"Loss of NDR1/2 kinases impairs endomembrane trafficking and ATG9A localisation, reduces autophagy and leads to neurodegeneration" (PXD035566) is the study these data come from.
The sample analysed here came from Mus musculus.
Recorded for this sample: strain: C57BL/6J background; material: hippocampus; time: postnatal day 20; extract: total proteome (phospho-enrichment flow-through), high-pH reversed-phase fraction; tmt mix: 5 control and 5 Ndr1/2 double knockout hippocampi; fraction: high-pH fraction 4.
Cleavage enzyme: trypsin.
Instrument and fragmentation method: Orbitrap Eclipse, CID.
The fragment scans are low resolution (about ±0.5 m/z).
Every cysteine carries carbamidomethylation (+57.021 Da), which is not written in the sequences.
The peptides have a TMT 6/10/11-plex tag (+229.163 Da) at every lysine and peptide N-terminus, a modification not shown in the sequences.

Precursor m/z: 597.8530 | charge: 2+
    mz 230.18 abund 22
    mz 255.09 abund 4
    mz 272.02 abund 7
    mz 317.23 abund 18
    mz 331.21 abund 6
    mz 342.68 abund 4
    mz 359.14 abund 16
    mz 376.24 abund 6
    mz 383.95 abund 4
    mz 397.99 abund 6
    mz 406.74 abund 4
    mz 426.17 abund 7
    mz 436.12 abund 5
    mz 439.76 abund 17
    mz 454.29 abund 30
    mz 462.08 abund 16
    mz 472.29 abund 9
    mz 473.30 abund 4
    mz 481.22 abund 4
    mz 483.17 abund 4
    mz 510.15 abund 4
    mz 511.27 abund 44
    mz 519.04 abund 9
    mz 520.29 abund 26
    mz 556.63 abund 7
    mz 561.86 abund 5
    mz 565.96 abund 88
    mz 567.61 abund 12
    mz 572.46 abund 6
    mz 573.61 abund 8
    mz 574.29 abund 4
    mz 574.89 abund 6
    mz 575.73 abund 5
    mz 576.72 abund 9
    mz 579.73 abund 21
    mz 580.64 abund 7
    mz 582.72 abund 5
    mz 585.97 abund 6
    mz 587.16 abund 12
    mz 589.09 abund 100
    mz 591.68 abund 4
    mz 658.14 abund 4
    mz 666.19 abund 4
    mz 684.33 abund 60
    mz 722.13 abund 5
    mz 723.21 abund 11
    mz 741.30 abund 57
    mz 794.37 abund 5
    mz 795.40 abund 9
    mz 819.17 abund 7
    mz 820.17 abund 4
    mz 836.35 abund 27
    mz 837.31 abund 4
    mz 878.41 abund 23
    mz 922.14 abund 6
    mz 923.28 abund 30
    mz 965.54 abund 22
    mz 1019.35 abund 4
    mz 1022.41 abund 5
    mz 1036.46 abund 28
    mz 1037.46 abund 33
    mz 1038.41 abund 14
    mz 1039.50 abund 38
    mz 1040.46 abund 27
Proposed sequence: SHGPPNK
Certainty: 99%
Calculated mass: 1193.6923 Da | Error: -0.7 ppm | Intensity explained: 42% | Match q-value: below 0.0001 | Protein: Prolyl 3-hydroxylase OGFOD1 (Ogfod1, Q3U0K8) | Residues: 320-326 | Precursor neutral mass: 1193.691 Da
Peaks accounted for: [(376.24, "y1"), (587.16, "y3"), (684.33, "y4"), (342.68, "y4++"), (741.30, "y5"), (878.41, "y6"), (439.76, "y6++"), (317.23, "b1"), (454.29, "b2"), (511.27, "b3"), (819.17, "b6"), (359.14, "y1-NH3"), (472.29, "y2-H2O"), (436.12, "b2-H2O"), (426.17, "a2"), (483.17, "a3"), (589.09, "parent-H2O++"), (820.17, "b6 iso1")]